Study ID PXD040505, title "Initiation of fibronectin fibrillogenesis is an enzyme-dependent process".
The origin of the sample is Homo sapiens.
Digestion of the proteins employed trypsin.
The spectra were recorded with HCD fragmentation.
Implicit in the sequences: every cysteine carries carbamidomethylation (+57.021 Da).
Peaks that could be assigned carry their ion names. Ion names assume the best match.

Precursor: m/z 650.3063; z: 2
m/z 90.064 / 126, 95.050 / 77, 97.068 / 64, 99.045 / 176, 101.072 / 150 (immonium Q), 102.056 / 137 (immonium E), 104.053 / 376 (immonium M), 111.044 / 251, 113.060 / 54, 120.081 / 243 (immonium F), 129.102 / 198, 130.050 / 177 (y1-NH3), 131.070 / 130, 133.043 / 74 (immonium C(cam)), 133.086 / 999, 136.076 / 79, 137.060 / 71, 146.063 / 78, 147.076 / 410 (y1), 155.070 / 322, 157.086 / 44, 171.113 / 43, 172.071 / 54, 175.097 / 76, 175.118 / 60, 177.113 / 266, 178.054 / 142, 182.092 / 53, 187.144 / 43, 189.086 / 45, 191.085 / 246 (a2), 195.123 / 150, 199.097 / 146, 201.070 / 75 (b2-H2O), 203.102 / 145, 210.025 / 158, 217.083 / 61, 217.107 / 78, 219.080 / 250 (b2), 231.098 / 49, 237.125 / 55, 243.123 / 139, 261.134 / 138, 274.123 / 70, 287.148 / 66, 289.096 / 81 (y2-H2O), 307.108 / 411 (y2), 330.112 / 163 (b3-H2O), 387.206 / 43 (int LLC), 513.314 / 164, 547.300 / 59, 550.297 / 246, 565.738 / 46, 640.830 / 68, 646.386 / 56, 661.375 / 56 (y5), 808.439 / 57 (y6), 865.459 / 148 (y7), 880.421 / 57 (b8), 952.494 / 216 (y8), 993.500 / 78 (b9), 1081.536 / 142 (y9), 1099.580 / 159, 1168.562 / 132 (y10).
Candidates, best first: {"MSESGFKLLCQ": 0.99}
Formula: C55H90N14O18S2
Monoisotopic mass: 1298.5999 Da
Error: -1.4 ppm
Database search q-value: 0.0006
Protein match: Fibronectin (FN1, P02751)
Protein positions: 2315-2325
Organism: Homo sapiens
Precursor neutral mass: 1298.598 Da
Specificity: one end was not made by the enzyme
Stretches of unproven order: K7-L8